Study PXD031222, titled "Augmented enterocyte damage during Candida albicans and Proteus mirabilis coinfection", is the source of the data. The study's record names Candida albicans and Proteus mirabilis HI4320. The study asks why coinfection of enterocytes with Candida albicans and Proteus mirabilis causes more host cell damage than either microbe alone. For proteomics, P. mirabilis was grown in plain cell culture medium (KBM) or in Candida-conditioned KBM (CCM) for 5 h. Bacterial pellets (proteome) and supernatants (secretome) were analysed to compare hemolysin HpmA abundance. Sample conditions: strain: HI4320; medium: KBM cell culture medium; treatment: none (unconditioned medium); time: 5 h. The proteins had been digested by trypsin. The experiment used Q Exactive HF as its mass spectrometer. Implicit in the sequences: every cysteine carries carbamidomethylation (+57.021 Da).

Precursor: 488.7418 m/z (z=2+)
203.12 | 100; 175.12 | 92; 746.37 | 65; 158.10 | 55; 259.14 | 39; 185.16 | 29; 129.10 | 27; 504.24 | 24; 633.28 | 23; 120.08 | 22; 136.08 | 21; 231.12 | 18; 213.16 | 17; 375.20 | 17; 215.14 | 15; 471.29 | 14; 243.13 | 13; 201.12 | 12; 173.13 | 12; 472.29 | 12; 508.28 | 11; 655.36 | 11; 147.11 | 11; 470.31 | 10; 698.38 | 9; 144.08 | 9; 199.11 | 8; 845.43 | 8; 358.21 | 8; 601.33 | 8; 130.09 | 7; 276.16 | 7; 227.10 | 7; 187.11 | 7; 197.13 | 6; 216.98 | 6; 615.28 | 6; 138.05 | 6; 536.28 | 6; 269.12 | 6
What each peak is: 175.12 (y1 +R); 375.20 (y3 +AE); 504.24 (y4 +E); 633.28 (y5 +E); 746.37 (y6 +L); 845.43 (y7 +V); 231.12 (b2 +MV); 615.28 (y5-H2O); 203.12 (a2); 185.16 (internal VL-CO); 213.16 (internal VL); 215.14 (internal LE-CO); 243.13 (internal LE)
Possible peptides:
1) MVLEEAER, probability 0.99
Chemical formula: C40H69N11O15S
Monoisotopic mass: 975.4695 Da
Mass error: -0.5 ppm
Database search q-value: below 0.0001
From protein: Biosynthetic arginine decarboxylase (speA, B4F1A4)
Neutral mass: 975.469 Da
Residues whose order the peaks leave open: A6-E7